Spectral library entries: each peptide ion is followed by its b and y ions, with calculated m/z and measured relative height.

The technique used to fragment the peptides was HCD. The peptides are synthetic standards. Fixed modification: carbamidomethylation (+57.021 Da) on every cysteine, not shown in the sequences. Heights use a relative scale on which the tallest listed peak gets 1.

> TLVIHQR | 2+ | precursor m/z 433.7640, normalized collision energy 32
1. 175.119,0.12 y1+
2. 215.139,0.61 b2+
3. 277.164,0.12 y4++
4. 303.178,0.12 y2+
5. 314.207,0.12 b3+
6. 326.698,0.18 y5++
7. 383.240,0.07 y6++
8. 440.236,0.49 y3+
9. 553.320,0.72 y4+
10. 652.389,1.00 y5+
11. 765.473,0.05 y6+

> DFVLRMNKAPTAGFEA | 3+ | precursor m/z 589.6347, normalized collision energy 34
1. 219.098,0.21 y2+
2. 263.103,1.00 b2+
3. 362.171,0.30 b3+
4. 366.166,0.05 y3+
5. 446.232,0.14 y9++
6. 538.289,0.14 b9++
7. 631.356,0.21 b5+
8. 637.340,0.05 b11++
9. 672.858,0.05 b12++
10. 701.369,0.23 b13++
11. 703.366,0.16 y13++
12. 752.901,0.26 y14++
13. 762.397,0.12 b6+
14. 774.903,0.12 b14++
15. 839.424,0.14 b15++
16. 876.440,0.23 b7+
17. 1004.535,0.09 b8+
18. 1075.572,0.19 b9+

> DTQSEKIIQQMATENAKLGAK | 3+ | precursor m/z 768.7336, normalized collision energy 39
1. 147.113,1.00 y1+
2. 217.082,0.47 b2+
3. 218.150,0.37 y2+
4. 275.171,0.41 y3+
5. 345.140,0.62 b3+
6. 388.255,0.71 y4+
7. 432.173,0.23 b4+
8. 516.350,0.45 y5+
9. 561.215,0.19 b5+
10. 587.388,0.33 y6+
11. 689.310,0.16 b6+
12. 701.430,0.29 y7+
13. 802.394,0.93 b7+
14. 830.473,0.19 y8+
15. 872.493,0.12 y16++
16. 915.478,0.37 b8+
17. 931.521,0.37 y9+
18. 1002.558,0.48 y10+
19. 1133.598,0.15 y11+

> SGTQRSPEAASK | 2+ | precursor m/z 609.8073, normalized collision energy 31
1. 147.113,0.42 y1+
2. 234.145,1.00 y2+
3. 305.182,0.31 y3+
4. 376.219,0.38 y4+
5. 422.201,0.10 b8++
6. 457.720,0.24 b9++
7. 493.239,0.13 b10++
8. 530.268,0.12 b5+
9. 536.755,0.10 b11++
10. 537.781,0.05 y10++
11. 566.291,0.04 y11++
12. 602.314,0.11 y6+
13. 617.300,0.17 b6+
14. 689.346,0.12 y7+
15. 843.396,0.57 b8+
16. 845.448,0.05 y8+
17. 914.433,0.48 b9+
18. 973.506,0.04 y9+
19. 985.470,0.94 b10+
20. 1072.502,0.53 b11+

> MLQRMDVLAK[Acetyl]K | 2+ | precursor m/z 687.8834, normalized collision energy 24
1. 147.113,0.65 y1+
2. 317.218,0.72 y2+
3. 388.255,0.45 y3+
4. 437.717,0.05 b7++
5. 494.259,0.06 b8++
6. 501.340,0.23 y4+
7. 565.821,0.10 y9++
8. 600.408,0.50 y5+
9. 614.831,0.26 b10++
10. 775.359,0.71 b6+
11. 846.475,0.08 y7+
12. 874.427,0.28 b7+
13. 987.511,0.54 b8+
14. 1058.549,0.91 b9+
15. 1228.654,1.00 b10+

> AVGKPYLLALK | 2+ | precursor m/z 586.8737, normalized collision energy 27
1. 147.113,0.09 y1+
2. 171.113,0.09 b2+
3. 228.134,0.02 b3+
4. 260.197,0.07 y2+
5. 331.234,0.06 y3+
6. 356.229,0.05 b4+
7. 409.263,0.05 y7++
8. 421.760,0.02 b8++
9. 444.318,0.03 y4+
10. 457.279,0.04 b9++
11. 473.310,0.04 y8++
12. 501.821,0.25 y9++
13. 551.355,0.07 y10++
14. 557.402,0.01 y5+
15. 720.465,0.02 y6+
16. 729.429,0.03 b7+
17. 817.518,1.00 y7+
18. 842.513,0.05 b8+
19. 913.551,0.11 b9+
20. 945.613,0.01 y8+
21. 1002.635,0.24 y9+
22. 1026.635,0.06 b10+

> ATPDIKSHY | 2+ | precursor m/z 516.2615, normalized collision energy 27
1. 173.092,0.10 b2+
2. 182.081,0.04 y1+
3. 406.172,0.02 y3+
4. 425.725,0.02 b8++
5. 430.219,1.00 y7++
6. 480.743,0.06 y8++
7. 534.267,0.03 y4+
8. 647.351,0.07 y5+
9. 762.378,0.05 y6+
10. 859.431,0.27 y7+

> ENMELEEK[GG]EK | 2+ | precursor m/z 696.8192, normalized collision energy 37
1. 147.113,0.12 y1+
2. 244.093,1.00 b2+
3. 276.155,0.14 y2+
4. 375.133,0.23 b3+
5. 504.176,0.04 b4+
6. 518.293,0.75 y3+
7. 647.336,0.63 y4+
8. 776.378,0.92 y5+
9. 889.463,0.99 y6+
10. 1018.505,0.54 y7+
11. 1149.546,0.23 y8+